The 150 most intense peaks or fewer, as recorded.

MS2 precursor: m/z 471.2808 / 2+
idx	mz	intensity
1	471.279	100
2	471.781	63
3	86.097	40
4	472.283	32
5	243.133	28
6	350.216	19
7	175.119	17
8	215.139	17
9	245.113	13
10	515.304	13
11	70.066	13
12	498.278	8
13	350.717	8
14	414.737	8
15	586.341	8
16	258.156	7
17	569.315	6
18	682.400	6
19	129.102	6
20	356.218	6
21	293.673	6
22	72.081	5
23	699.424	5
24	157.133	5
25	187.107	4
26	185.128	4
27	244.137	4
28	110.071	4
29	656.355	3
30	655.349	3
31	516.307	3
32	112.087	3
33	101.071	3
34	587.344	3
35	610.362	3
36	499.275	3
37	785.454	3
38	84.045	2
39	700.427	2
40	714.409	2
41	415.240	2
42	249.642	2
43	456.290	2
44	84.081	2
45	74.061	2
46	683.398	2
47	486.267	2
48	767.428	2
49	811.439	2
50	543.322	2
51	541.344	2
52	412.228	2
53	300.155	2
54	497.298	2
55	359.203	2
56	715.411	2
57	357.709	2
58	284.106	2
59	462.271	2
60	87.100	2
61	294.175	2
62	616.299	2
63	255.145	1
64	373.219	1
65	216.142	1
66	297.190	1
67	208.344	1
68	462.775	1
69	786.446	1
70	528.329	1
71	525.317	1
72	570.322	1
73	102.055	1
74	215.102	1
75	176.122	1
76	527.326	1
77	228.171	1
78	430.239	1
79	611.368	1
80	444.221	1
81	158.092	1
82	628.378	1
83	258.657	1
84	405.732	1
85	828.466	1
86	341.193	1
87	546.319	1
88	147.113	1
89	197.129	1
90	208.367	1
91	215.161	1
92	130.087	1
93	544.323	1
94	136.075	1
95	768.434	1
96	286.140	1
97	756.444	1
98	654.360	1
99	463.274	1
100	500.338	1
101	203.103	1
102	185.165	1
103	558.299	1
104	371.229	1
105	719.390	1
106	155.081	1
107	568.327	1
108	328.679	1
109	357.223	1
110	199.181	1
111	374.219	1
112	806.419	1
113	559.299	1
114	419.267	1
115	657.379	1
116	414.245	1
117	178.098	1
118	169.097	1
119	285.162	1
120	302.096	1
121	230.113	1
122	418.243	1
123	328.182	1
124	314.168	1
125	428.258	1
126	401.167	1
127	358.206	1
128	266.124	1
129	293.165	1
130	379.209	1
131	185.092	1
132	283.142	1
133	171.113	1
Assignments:
* 175.12 = y1 +R
* 515.30 = y4 +PSR
* 258.16 = y4++
* 586.34 = y5 +A
* 293.67 = y5++
* 699.42 = y6 +I
* 350.22 = y6++
* 828.47 = y7 +E
* 414.74 = y7++
* 243.13 = b2 +LE
* 356.22 = b3 +I
* 158.09 = y1-NH3
* 497.30 = y4-H2O
* 498.28 = y4-NH3
* 249.64 = y4-NH3++
* 568.33 = y5-H2O
* 569.32 = y5-NH3
* 285.16 = y5-NH3++
* 682.40 = y6-NH3
* 811.44 = y7-NH3
* 405.73 = y7-H2O++
* 215.14 = a2
* 462.27 = prec-H2O++
* 471.28 = prec++
* 157.13 = internal-IA-CO
* 169.10 = internal-AP
* 185.09 = internal-PS
* 185.13 = internal-IA
* 314.17 = internal-EIA
* 341.19 = internal-PSR
* 412.23 = internal-APSR
* 70.07 = imm. P
* 84.05 = imm. E-H2O
* 86.10 = imm. L/I
* 102.06 = imm. E
* 112.09 = imm. R-NH3
* 87.10 = imm. L/I isotope
* 176.12 = y1 isotope
* 216.14 = a2 isotope
* 244.14 = b2 isotope
* 258.66 = y4++ isotope
* 294.18 = y5++ isotope
* 350.72 = y6++ isotope
* 357.22 = b3 isotope
* 415.24 = y7++ isotope
* 462.78 = prec-H2O++ isotope
* 463.27 = prec-H2O++ 2nd isotope
* 471.78 = prec++ isotope
* 472.28 = prec++ 2nd isotope
* 516.31 = y4 isotope
* 570.32 = y5-NH3 isotope
* 587.34 = y5 isotope
* 683.40 = y6-NH3 isotope
* 700.43 = y6 isotope
Possible peptides:
#1 LEIAPSRR: 0.98
Elemental formula: C40H72N14O12; Theoretical neutral mass: 940.5454 Da; Explained intensity: 80%; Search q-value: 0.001; Protein: Integration host factor (RAM_14000, A0A9R0NVA5); Position in protein: 79-86; Observed mass: 940.547 Da

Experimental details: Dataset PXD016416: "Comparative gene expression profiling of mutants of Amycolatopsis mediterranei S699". Origin (species): Amycolatopsis mediterranei S699. Conditions of this sample: material: cells. Digestion enzyme: trypsin. The instrument was Q Exactive.